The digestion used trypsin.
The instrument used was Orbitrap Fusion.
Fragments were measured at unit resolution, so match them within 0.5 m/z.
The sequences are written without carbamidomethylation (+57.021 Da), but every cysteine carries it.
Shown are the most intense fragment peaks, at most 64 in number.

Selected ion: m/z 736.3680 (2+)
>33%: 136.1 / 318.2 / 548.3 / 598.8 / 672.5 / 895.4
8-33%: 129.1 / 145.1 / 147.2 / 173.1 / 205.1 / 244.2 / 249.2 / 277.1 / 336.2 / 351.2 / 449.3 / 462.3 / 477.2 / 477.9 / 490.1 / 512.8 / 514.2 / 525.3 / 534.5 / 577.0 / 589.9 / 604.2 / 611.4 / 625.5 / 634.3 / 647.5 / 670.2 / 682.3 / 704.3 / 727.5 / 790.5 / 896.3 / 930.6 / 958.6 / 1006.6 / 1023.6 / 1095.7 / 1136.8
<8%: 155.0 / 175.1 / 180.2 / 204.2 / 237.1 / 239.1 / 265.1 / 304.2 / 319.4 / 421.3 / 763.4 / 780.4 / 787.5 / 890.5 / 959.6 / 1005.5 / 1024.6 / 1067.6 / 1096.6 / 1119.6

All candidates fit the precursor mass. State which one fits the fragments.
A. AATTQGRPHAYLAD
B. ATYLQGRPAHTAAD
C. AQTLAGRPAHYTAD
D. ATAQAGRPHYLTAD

B, that is, ATYLQGRPAHTAAD. A count of matched b and y ions gives 5 for A, 17 for B, 4 for C and 6 for D.

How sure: near certain, 99%
Peak identities: 136.1 = imm Y | 145.1 = a2 | 155.0 = b2-H2O | 173.1 = b2 | 205.1 = y2 | 318.2 = b3-H2O | 336.2 = b3 | 421.3 = a4 | 449.3 = b4 | 514.2 = y5 | 548.3 = b10 2+ | 598.8 = b11 2+ | 634.3 = b6 | 682.3 = y7 | 727.5 = prec-H2O 2+ | 790.5 = b7 | 895.4 = y9 | 896.3 = y9 isotope | 958.6 = b9 | 959.6 = b9 isotope | 1005.5 = y10-H2O | 1023.6 = y10 | 1024.6 = y10 isotope | 1067.6 = a10 | 1095.7 = b10 | 1096.6 = b10 isotope | 1119.6 = y11-NH3 | 1136.8 = y11